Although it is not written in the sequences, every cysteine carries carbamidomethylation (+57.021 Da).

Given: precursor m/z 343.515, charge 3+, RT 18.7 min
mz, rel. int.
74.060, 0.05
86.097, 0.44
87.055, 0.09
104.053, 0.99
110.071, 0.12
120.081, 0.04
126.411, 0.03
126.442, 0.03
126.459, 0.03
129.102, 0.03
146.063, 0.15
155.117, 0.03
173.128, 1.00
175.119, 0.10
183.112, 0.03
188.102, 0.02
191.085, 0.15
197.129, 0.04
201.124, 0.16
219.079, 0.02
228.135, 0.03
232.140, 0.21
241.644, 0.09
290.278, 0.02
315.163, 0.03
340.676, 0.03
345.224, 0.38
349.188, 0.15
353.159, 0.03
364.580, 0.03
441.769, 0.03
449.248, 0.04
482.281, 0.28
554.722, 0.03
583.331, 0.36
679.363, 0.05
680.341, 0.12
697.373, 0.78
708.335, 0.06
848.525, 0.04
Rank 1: MSINTHLGR, probability 99%
PTMs: none; Molecular formula: C42H73N15O13S; Theoretical neutral mass: 1027.5233 Da; Explained intensity: 91%; Bonds covered: 8 of 8; Measured neutral mass: 1027.523 Da
Matched peaks: 173.128 is int(SI-CO), 104.053 is immonium M, 697.373 is y6, 86.097 is immonium L/I, 345.224 is y3, 583.331 is y5, 482.281 is y4, 232.140 is y2, 201.124 is int(SI), 191.085 is a2, 349.188 is y6^2+, 110.071 is immonium H, 680.341 is y6-NH3, 175.119 is y1, 241.644 is y4^2+, 87.055 is immonium N, 74.060 is immonium T, 679.363 is y6-H2O, 449.248 is y8^2+, 228.135 is int(IN), 183.112 is int(SI-H2O), 353.159 is int(NTH), 315.163 is int(SIN), 340.676 is y6-NH3^2+, 219.079 is b2

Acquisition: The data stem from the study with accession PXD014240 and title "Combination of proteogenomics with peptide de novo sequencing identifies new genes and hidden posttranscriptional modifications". Material from Sordaria macrospora was analysed. The sample: strain: R19027 (wild type); genotype: wild type; genome: PRJNA391581; material: mycelium; time: 7 days; medium: BMM liquid medium; method: trypsin digestion, pH 8. Digested with trypsin.